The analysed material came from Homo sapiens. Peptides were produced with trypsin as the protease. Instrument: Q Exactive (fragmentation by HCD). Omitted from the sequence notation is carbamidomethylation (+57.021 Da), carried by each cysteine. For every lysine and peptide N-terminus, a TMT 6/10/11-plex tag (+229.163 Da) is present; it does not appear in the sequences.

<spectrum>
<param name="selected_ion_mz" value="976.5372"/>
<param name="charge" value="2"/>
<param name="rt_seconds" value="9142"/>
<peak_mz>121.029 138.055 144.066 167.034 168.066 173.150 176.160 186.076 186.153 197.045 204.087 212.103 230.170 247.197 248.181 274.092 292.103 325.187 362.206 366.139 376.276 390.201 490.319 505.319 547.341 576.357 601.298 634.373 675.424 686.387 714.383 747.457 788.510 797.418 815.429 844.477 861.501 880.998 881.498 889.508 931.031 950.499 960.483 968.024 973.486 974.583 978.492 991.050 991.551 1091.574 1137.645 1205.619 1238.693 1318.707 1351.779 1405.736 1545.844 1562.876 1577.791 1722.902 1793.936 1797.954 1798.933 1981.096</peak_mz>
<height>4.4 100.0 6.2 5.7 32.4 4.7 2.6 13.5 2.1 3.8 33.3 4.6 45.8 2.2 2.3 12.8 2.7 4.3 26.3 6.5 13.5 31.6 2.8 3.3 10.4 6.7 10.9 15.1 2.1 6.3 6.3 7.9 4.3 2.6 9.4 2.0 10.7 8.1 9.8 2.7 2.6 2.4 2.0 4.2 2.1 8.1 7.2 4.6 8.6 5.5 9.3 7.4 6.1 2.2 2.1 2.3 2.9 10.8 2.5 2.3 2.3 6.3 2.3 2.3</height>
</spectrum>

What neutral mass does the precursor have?
1951.060 Da, from (m/z − 1.00728) × 2.

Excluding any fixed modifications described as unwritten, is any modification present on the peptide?
No, none.

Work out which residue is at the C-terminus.
K, that is, lysine.

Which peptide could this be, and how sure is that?
- CPNLTYLNLSGNK: almost certain

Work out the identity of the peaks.
230.170: tag ion
390.201: b1
362.206: a1
634.373: y4
376.276: y1
601.298: b3
1562.876: y12
861.501: y6
547.341: y3
815.429: b5
1137.645: y8
974.583: y7
747.457: y5
1205.619: b8
978.492: b6
714.383: b4
686.387: a4
1238.693: y9
1091.574: b7
325.187: PNL internal
968.024: precursor-17^2
1545.844: y12-17
490.319: y2
797.418: b5-18
950.499: a6
1405.736: b10
1318.707: b9
1351.779: y10
844.477: y6-17
960.483: b6-18

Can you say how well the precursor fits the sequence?
Theoretical m/z = 976.5374, thus error = -0.2 ppm.

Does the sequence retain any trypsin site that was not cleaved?
No missed sites.